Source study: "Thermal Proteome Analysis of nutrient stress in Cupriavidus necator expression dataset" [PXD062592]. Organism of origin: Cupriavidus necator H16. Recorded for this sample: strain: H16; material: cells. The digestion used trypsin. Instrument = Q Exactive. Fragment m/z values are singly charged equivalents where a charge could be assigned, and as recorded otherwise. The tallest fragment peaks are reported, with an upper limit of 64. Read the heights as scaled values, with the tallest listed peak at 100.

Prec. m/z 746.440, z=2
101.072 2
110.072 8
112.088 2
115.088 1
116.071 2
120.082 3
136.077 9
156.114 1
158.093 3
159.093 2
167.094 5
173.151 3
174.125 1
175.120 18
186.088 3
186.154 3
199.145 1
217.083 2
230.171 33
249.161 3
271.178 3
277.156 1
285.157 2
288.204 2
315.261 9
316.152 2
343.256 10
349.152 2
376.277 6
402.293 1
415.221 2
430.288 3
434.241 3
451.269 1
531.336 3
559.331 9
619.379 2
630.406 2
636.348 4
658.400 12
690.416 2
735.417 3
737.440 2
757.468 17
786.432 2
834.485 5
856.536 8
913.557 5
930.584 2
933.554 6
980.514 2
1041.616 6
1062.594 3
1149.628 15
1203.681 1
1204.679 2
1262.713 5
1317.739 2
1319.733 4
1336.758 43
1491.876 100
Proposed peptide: (+229.16)-LSEVVVGQYIR
Probability: 99%
Lower-ranked matches: none
Modifications: a TMT 6/10/11-plex tag on the N-terminus | Elemental formula: C65[13C]4H115N16[15N]O19 | Share of listed intensity explained: 74% | Backbone bonds with an ion: 10 of 10 | From protein: Aminotransferase (asdA, Q0K7D7) | Neutral mass: 1490.865 Da
Matched peaks:
m/z 101.072: imm(Q)
m/z 112.088: imm(R-NH3)
m/z 136.077: imm(Y)
m/z 158.093: y1-NH3
m/z 175.120: y1
m/z 230.171: intact tag
m/z 271.178: y2-NH3
m/z 285.157: int. VGQ
m/z 288.204: y2
m/z 315.261: a1
m/z 316.152: int. SEV
m/z 343.256: b1
m/z 349.152: int. GQY
m/z 402.293: a2
m/z 415.221: int. SEVV
m/z 430.288: b2
m/z 434.241: y3-NH3
m/z 451.269: y3
m/z 531.336: a3
m/z 559.331: b3
m/z 630.406: a4
m/z 636.348: y5
m/z 658.400: b4
m/z 735.417: y6
m/z 737.440: parent-H2O^2
m/z 757.468: b5
m/z 834.485: y7
m/z 856.536: b6
m/z 913.557: b7
m/z 933.554: y8
m/z 1041.616: b8
m/z 1062.594: y9
m/z 1149.628: y10
m/z 1204.679: b9
m/z 1491.876: parent